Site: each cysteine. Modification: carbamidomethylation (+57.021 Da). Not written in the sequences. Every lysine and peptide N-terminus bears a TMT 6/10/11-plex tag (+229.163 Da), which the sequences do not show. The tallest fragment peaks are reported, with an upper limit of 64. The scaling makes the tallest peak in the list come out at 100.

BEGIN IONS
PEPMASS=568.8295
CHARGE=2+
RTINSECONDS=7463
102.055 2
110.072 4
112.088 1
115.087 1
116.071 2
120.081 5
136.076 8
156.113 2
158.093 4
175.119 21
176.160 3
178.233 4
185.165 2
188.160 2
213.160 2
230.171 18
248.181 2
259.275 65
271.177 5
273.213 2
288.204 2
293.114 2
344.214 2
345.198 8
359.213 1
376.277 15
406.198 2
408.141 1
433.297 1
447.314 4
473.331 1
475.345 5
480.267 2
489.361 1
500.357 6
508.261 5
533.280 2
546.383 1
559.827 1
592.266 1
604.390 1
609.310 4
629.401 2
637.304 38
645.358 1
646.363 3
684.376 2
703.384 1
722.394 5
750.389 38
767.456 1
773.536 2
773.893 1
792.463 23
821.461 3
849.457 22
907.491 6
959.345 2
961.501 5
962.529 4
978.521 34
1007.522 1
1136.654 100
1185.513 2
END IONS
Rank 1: DYEIVLR
Confidence: 0.99
PTMs: only the fixed ones
Elemental formula: C49[13C]4H86N11[15N]O15
Mass error: +0.4 ppm
Cleavages seen: 6 of 6
Source protein: Septum site-determining protein DivIVA (divIVA, P71021)
Species: Bacillus subtilis
What each peak is:
- 102.055: imm E
- 112.088: imm R-NH3
- 136.076: imm Y
- 158.093: y1-NH3
- 175.119: y1
- 230.171: cleaved tag
- 271.177: y2-NH3
- 288.204: y2
- 345.198: b1
- 406.198: int YEI
- 480.267: a2
- 500.357: y4
- 508.261: b2
- 559.827: p-H2O²⁺
- 609.310: a3
- 629.401: y5
- 637.304: b3
- 722.394: a4
- 750.389: b4
- 792.463: y6
- 821.461: a5
- 849.457: b5
- 1136.654: p

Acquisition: Derived from Bacillus subtilis PY79. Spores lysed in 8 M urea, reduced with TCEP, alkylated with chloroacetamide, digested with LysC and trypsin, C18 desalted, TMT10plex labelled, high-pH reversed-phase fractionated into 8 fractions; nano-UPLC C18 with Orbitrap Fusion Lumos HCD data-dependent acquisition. Proteolysis: trypsin.